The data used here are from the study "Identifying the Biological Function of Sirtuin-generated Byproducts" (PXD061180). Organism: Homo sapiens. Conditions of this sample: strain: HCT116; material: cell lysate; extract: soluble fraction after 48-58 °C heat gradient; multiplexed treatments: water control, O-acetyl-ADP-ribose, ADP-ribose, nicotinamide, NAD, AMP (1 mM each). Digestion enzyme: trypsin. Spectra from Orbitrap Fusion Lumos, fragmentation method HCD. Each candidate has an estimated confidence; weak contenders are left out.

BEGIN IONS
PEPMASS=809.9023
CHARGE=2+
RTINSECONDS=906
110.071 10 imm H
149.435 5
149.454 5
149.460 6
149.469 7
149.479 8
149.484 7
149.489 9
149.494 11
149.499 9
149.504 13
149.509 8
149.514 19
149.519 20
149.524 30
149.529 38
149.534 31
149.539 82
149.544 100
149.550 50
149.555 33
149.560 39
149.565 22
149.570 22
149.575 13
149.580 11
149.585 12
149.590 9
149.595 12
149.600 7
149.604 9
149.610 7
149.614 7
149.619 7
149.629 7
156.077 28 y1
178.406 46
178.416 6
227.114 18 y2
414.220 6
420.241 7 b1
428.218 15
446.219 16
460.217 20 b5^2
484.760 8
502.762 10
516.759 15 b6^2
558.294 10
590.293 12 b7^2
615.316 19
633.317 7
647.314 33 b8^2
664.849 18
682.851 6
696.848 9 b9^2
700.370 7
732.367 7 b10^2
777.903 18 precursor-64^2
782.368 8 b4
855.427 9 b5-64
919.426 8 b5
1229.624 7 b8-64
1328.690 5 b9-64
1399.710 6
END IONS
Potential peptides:
- [+304.2071]-DQM[+15.9949]SHLFNVAH, probability 0.99
Elemental formula: C64[13C]7H108N18[15N]2O21S
Calculated monoisotopic mass: 1617.7894 Da
Error: +0.4 ppm
Matched intensity: 20%
Cleavage: one end was not made by the enzyme
Order not fixed by the main ion series: Q2-S4